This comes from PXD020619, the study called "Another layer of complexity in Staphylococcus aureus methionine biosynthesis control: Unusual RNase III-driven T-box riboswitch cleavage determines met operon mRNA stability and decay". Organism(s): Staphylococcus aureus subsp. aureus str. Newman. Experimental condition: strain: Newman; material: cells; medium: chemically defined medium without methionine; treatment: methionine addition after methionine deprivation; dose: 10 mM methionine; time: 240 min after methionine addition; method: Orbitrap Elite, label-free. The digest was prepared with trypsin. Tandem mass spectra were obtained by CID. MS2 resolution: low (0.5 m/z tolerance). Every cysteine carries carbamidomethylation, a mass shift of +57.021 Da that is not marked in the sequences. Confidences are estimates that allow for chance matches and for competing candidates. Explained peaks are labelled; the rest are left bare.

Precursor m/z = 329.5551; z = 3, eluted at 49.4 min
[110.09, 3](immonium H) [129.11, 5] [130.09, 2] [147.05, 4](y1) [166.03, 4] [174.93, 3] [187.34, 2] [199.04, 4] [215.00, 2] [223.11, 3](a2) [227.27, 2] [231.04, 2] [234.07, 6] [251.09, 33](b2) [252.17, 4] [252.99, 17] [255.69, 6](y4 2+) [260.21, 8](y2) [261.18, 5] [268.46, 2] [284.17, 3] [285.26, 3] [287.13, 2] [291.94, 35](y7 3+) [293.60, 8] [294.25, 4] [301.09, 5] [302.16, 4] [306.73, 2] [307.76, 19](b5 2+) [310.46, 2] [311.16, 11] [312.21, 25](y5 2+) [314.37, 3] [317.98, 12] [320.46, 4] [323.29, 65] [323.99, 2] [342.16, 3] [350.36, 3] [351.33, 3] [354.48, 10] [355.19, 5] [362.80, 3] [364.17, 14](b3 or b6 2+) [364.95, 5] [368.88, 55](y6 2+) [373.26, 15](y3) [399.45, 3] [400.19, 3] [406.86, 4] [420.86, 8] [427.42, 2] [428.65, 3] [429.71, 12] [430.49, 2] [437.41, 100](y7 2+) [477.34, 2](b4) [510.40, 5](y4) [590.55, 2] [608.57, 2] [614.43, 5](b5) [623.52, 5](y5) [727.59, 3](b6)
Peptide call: IHLLHLLK - 99%
Mods: none
Calculated mass: 985.6437 Da
Bond coverage: 7 of 7
Source protein: Uncharacterized protein (NWMN_1653, A0A0H3KDD9)
Organism: Staphylococcus aureus
Measured neutral mass: 985.643 Da
Stretches of unproven order: none